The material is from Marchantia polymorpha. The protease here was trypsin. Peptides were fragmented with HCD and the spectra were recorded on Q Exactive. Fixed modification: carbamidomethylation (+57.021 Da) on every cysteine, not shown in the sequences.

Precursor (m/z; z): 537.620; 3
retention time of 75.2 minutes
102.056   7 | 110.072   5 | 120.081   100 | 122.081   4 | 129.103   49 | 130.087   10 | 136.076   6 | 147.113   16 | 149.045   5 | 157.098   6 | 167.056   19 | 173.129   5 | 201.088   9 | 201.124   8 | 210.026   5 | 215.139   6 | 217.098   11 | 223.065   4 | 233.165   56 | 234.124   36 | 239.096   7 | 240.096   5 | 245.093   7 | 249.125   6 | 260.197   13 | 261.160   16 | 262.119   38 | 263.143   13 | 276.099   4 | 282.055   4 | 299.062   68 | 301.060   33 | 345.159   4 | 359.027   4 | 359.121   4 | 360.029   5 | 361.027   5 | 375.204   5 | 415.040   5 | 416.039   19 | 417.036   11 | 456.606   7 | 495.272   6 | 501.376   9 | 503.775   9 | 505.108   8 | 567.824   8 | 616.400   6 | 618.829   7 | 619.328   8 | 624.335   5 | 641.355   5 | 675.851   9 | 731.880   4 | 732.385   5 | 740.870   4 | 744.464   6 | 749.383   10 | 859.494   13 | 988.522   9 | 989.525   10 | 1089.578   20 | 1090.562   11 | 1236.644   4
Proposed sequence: IFNFTEDQDLKIK
Confidence: 0.99
Elemental formula: C74H115N17O23 | Monoisotopic mass: 1609.8352 Da | Cleavages seen: 11 of 12 | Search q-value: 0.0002 | Protein: Uncharacterized protein (AXG93_2727s1350, A0A176VBT1) | Taxon: Marchantia polymorpha | Measured neutral mass: 1609.838 Da
Matched peaks:
120.081 → imm. F
233.165 → a2+
129.103 → y1-H2O+
1089.578 → y9+
147.113 → y1+
261.160 → b2+
859.494 → y7+
260.197 → y2+
989.525 → y8+ iso1
130.087 → y1-NH3+
749.383 → y12++
988.522 → y8+
675.851 → y11++
501.376 → y4+
619.328 → y10++ iso1
618.829 → y10++
102.056 → imm. E
616.400 → y5+
744.464 → y6+
375.204 → b3+
740.870 → y12-NH3++
359.121 → internal DQD
1236.644 → y10+